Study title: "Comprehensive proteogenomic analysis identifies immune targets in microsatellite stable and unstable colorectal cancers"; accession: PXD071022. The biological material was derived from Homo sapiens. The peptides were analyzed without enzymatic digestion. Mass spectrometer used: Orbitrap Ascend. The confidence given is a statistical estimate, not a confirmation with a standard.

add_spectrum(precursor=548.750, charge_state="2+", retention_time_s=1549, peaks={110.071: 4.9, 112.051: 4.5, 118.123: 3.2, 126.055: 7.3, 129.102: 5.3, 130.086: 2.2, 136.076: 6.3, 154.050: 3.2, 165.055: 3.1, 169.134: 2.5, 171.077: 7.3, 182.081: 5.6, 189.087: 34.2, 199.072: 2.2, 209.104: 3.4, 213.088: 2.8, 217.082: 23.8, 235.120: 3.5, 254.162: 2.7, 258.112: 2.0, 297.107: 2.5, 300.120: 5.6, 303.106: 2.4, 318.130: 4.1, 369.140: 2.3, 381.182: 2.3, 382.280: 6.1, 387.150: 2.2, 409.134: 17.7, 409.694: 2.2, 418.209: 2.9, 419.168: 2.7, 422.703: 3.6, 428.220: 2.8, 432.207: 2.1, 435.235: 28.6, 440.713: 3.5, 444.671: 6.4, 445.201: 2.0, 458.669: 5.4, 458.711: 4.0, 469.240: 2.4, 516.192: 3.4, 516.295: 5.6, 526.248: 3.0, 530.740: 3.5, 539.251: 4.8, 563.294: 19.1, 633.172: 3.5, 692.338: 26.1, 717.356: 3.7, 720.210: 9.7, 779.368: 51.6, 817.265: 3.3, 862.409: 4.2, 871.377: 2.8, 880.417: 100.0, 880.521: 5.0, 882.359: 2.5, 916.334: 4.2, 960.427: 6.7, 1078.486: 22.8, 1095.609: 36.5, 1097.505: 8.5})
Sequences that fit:
#1 SETSEQPRY	0.99
Formula: C45H69N13O19
Explained intensity: 57%
Backbone bonds with an ion: 6 of 8
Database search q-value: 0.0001
Protein's organism: Homo sapiens
What each peak is:
Y immonium	136.076
y_1	182.081
a_2	189.087
b_2-H2O	199.072
b_2	217.082
int. PR	254.162
b_3-H2O	300.120
b_3	318.130
y_6-H2O++	381.182
b_4-H2O	387.150
y_3-NH3	418.209
y_3	435.235
y_7++	440.713
b_5-H2O	516.192
y_4	563.294
y_5	692.338
y_6	779.368
y_7-H2O	862.409
y_7	880.417